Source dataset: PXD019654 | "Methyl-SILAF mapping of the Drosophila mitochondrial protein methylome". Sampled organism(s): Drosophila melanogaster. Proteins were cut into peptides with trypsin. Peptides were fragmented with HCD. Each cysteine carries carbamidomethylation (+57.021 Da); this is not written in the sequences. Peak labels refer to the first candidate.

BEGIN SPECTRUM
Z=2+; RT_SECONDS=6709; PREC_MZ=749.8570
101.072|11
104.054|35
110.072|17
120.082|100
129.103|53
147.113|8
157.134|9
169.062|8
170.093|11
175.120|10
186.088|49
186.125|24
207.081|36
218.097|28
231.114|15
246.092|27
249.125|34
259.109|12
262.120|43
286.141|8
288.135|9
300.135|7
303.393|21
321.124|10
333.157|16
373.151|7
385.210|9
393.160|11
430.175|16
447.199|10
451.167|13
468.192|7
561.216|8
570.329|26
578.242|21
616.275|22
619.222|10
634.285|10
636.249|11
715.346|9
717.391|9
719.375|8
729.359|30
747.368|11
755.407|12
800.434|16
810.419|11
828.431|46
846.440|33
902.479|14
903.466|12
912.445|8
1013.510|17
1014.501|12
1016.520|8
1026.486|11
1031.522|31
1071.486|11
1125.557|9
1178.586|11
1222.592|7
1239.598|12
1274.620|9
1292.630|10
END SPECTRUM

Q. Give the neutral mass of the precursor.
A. Applying (m/z − 1.00728) × 2 yields 1497.699 Da.

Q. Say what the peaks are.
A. [(207.081, "y2 +MG"), (321.124, "y3 +N"), (468.192, "y4 +F"), (1222.592, "y12"), (634.285, "b6"), (747.368, "b7 +L"), (846.440, "b8 +V"), (903.466, "b9 +G"), (1031.522, "b10 +Q"), (1178.586, "b11 +F"), (1292.630, "b12 +N"), (451.167, "y4-NH3"), (636.249, "y6-NH3"), (259.109, "b2-H2O"), (616.275, "b6-H2O"), (729.359, "b7-H2O"), (828.431, "b8-H2O"), (1013.510, "b10-H2O"), (1014.501, "b10-NH3"), (1274.620, "b12-H2O"), (249.125, "a2"), (719.375, "a7"), (186.088, "int(GQ)"), (186.125, "int(GK)"), (218.097, "int(NM-CO)"), (246.092, "int(NM)"), (262.120, "int(FN)"), (286.141, "int(GDL)"), (333.157, "int(GQF)"), (385.210, "int(GDLV)"), (393.160, "int(FNM)"), (447.199, "int(GQFN)"), (101.072, "imm Q"), (104.054, "imm M"), (120.082, "imm F")]

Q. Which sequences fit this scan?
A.
- EFGKGDLVGQFNMG | 99%

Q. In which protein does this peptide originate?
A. Phosphatidylserine decarboxylase proenzyme, mitochondrial (CG5991-RB, C6TPB6), residues 398 to 411 (not unique: other genes encoding it, 1).